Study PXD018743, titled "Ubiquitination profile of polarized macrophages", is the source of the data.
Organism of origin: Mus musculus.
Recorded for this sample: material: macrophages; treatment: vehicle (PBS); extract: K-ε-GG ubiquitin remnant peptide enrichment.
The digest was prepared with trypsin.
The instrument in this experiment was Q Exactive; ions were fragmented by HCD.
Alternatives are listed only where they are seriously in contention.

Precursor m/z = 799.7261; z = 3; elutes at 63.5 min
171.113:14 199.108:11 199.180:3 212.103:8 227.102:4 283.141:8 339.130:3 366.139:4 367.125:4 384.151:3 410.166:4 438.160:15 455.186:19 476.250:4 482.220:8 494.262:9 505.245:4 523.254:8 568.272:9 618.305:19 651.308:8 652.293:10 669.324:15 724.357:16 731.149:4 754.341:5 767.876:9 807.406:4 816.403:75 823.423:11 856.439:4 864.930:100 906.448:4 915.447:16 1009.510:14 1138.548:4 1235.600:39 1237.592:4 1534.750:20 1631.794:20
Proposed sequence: DGPNALTPPPTTPEWVK(gg)FC(cam)R
Probability correct: 99%
Runners-up: none found
Chemical formula: C107H161N29O32S; Precursor error: -0.8 ppm; Explained intensity: 92%; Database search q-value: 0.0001; Precursor neutral mass: 2396.156 Da; Order not fixed by the main ion series: D1-N4, P10-T12, F18-R20
Fragment assignments:
| m/z | ion |
|---|---|
| 864.930 | y13^2 |
| 816.403 | y12^2 |
| 1235.600 | y8 |
| 1534.750 | y11 |
| 1631.794 | y12 |
| 618.305 | y8^2 |
| 455.186 | b5 |
| 724.357 | y4 |
| 915.447 | y14^2 |
| 438.160 | b5-NH3 |
| 669.324 | b7 |
| 171.113 | internal-TP-CO |
| 1009.510 | y6 |
| 199.108 | internal-TP |
| 823.423 | y5 |
| 652.293 | b7-NH3 |
| 767.876 | y11^2 |
| 494.262 | internal-PPPTT |
| 568.272 | b6 |
| 212.103 | internal-PN |
| 283.141 | internal-PNA |
| 482.220 | y3 |
| 651.308 | b7-H2O |
| 366.139 | b4-H2O |
| 1138.548 | y7 |
| 367.125 | b4-NH3 |
| 807.406 | y12-H2O^2 |
| 227.102 | internal-PE |
| 906.448 | y14-H2O^2 |
| 384.151 | b4 |